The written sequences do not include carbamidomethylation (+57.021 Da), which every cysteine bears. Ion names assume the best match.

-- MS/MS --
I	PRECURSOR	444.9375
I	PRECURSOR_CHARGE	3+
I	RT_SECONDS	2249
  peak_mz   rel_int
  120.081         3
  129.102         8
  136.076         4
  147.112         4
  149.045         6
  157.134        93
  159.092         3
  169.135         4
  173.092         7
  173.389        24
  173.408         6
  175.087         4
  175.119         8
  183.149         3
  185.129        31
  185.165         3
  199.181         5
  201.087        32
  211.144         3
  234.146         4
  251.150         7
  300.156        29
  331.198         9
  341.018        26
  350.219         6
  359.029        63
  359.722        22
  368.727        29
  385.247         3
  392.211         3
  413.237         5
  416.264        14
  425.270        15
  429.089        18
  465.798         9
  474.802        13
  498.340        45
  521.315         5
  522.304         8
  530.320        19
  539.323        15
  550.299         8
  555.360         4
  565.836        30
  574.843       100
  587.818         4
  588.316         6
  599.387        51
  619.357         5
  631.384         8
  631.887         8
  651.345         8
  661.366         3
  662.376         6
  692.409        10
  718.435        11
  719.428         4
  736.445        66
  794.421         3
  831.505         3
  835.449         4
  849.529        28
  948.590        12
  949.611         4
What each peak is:
m/z 175.119: y1 +R
m/z 498.340: y4 +PLI
m/z 599.387: y5 +T
m/z 736.445: y6 +H
m/z 368.727: y6++
m/z 849.529: y7 +L
m/z 425.270: y7++
m/z 948.590: y8 +V
m/z 474.802: y8++
m/z 539.323: y9++ +E
m/z 574.843: y10++ +A
m/z 631.384: y11++ +L
m/z 185.129: b2 +AL
m/z 718.435: y6-H2O
m/z 359.722: y6-H2O++
m/z 416.264: y7-H2O++
m/z 465.798: y8-H2O++
m/z 530.320: y9-H2O++
m/z 565.836: y10-H2O++
m/z 157.134: a2
m/z 173.092: internal AE-CO
m/z 183.149: internal PL-CO
m/z 201.087: internal AE
m/z 211.144: internal PL
m/z 251.150: internal LH
m/z 300.156: internal AEV
m/z 350.219: internal VLH
m/z 413.237: internal LAEV
m/z 631.887: y11++ isotope
Interpretation: ALAEVLHTPLIR
Confidence: 99%
Molecular formula: C61H105N17O16
Monoisotopic mass: 1331.7925 Da
Matched intensity: 72%
Bonds covered: 9 of 11
Source protein: AAA domain (Dynein-like subfamily) (FEAC_10670, A0A0D8FXY4)
Residues: 59-70
Protein's organism: Ferrimicrobium acidiphilum
Neutral mass: 1331.791 Da

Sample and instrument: The biological material was derived from Ferrimicrobium acidiphilum DSM 19497. Peptides were generated by digestion with trypsin. Instrument used: Orbitrap Fusion. Fragmentation used: HCD.